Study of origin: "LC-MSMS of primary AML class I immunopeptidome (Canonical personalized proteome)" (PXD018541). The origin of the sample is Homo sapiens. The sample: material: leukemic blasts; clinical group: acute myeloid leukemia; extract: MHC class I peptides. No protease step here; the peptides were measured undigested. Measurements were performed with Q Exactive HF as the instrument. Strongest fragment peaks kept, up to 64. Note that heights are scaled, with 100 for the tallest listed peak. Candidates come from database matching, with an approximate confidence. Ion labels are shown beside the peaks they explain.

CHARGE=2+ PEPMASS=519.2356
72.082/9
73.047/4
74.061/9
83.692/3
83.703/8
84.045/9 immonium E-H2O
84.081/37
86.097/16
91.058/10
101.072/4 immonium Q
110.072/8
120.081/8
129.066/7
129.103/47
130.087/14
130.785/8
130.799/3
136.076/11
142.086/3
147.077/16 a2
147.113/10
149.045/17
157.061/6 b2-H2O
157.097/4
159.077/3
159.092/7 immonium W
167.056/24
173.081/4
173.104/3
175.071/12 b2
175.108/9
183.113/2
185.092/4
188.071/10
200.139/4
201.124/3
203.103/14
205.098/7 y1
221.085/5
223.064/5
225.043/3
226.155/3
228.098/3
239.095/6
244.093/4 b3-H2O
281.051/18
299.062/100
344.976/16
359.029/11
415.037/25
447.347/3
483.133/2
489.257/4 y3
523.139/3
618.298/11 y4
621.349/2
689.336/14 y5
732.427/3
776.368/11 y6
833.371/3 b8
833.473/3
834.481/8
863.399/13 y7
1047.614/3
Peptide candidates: {"SSSSAERQW": 0.99}
Molecular formula: C42H64N14O17 | Calculated monoisotopic mass: 1036.4574 Da | Error: -0.7 ppm | Share of listed intensity explained: 18% | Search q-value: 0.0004 | Observed mass: 1036.457 Da | Order not shown by the fragments: R7-Q8